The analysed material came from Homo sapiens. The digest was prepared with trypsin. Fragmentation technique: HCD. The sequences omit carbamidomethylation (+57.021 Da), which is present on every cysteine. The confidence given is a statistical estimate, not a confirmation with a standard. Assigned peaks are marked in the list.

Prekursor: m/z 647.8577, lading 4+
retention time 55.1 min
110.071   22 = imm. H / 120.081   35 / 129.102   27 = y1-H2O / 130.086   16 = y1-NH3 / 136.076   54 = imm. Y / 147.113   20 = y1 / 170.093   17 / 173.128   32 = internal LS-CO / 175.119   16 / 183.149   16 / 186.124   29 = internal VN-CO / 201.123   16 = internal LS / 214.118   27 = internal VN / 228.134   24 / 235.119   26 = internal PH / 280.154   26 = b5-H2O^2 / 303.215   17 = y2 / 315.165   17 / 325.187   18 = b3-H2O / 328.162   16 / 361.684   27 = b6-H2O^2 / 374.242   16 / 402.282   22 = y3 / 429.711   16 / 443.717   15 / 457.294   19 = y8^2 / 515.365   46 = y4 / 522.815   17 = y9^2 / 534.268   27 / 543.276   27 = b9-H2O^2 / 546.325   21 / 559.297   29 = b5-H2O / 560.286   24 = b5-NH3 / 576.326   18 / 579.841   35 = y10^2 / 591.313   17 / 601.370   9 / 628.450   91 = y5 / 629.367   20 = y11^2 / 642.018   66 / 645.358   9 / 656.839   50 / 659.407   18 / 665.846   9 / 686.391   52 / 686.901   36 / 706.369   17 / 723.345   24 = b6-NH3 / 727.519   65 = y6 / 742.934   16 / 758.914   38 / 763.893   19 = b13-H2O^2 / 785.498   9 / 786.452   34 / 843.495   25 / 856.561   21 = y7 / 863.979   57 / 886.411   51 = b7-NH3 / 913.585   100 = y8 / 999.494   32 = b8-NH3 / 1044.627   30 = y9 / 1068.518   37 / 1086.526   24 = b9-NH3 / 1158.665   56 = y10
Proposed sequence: QTIPHYYLSIDVNMGEVLLVRK (confidence 0.90)
PTMs: none; Formula: C118H190N30O33S; Calculated mass: 2587.3832 Da; Bonds covered: 11 of 21; Protein match: Dihydrolipoyllysine-residue acetyltransferase component of pyruvate dehydrogenase complex, mitochondrial (DLAT, P10515); Protein positions: 441-462; Stretches of unproven order: Q1-D11